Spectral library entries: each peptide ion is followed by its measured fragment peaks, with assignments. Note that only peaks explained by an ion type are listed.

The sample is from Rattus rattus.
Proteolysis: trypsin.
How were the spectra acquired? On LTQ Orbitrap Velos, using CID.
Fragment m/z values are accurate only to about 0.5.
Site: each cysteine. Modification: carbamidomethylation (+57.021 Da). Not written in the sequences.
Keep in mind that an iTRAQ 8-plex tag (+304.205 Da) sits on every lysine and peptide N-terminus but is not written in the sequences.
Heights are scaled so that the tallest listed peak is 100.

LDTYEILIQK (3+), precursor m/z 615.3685
290.29 (4) "y2++"
346.80 (6) "y3++"
403.53 (3) "y4++"
418.41 (2) "b1"
451.40 (70) "y1"
452.38 (7) "y1 isotope"
463.95 (8) "b5++"
520.43 (50) "b6++"
561.39 (11) "y2-H2O"
562.39 (42) "y2-NH3"
563.38 (4) "y2-NH3 isotope"
577.02 (62) "b7++"
579.42 (100) "y2"
580.42 (16) "y2 isotope"
633.31 (20) "b8++"
692.53 (45) "y3"
693.53 (8) "y3 isotope"
797.50 (4) "b4"
805.63 (8) "y4"
926.56 (33) "b5"
927.57 (10) "b5 isotope"
1039.65 (51) "b6"
1040.62 (18) "b6 isotope"
1152.71 (29) "b7"
1153.68 (15) "b7 isotope"
1265.71 (5) "b8"
1266.75 (3) "b8 isotope"
Match probability: 0.99

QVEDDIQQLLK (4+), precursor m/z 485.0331
282.79 (10) "y2++"
331.36 (14) "b3++"
403.51 (5) "y4++"
433.35 (47) "b1"
446.25 (6) "b5++"
451.38 (100) "y1"
452.41 (16) "y1 isotope"
502.74 (11) "b6++"
532.34 (21) "b2"
564.42 (51) "y2"
565.42 (13) "y2 isotope"
630.96 (48) "b8++"
639.09 (14) "y8++"
677.60 (7) "y3"
687.61 (27) "b9++"
703.67 (15) "y9++"
753.25 (18) "y10++"
891.51 (8) "b5"
1004.57 (5) "b6"
Match probability: 0.99

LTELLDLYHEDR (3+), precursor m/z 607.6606
290.24 (21) "y2"
360.33 (17) "y5++"
417.04 (22) "y6++"
418.37 (27) "b1"
419.29 (37) "y3"
474.41 (18) "y7++"
501.37 (15) "b2-H2O"
519.30 (12) "b2"
530.89 (17) "y8++"
556.32 (92) "y4"
557.27 (20) "y4 isotope"
624.52 (18) "b8-H2O++"
648.44 (87) "b3"
649.48 (18) "b3 isotope"
719.41 (100) "y5"
720.39 (31) "y5 isotope"
761.58 (72) "b4"
762.58 (18) "b4 isotope"
766.71 (23) "b10++"
824.25 (33) "b11++"
832.54 (31) "y6"
833.53 (14) "y6 isotope"
947.49 (55) "y7"
948.53 (25) "y7 isotope"
989.67 (58) "b6"
990.65 (25) "b6 isotope"
1060.59 (15) "y8"
1102.67 (20) "b7"
Match probability: 0.99

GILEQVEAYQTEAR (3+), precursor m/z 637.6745
246.29 (19) "y2"
359.34 (17) "b4++"
375.34 (34) "y3"
423.48 (22) "b5++"
475.39 (60) "b2"
476.32 (76) "y4"
477.30 (14) "y4 isotope"
533.93 (12) "y9++"
537.46 (94) "b7++"
573.05 (72) "b8++"
586.37 (25) "y5-H2O"
588.45 (48) "b3"
604.37 (51) "y5"
605.39 (13) "y5 isotope"
654.60 (32) "b9++"
717.54 (33) "b4"
749.45 (33) "y6-H2O"
767.48 (79) "y6"
768.80 (66) "b11++"
820.45 (22) "y7-H2O"
824.80 (35) "b12-H2O++"
838.51 (50) "y7"
839.59 (18) "y7 isotope"
845.61 (100) "b5"
846.59 (28) "b5 isotope"
869.29 (17) "b13++"
944.66 (29) "b6"
949.54 (26) "y8-H2O"
950.64 (12) "y8-H2O isotope"
967.52 (56) "y8"
968.53 (25) "y8 isotope"
1073.66 (12) "b7"
1144.70 (42) "b8"
1145.66 (15) "b8 isotope"
Match probability: 0.99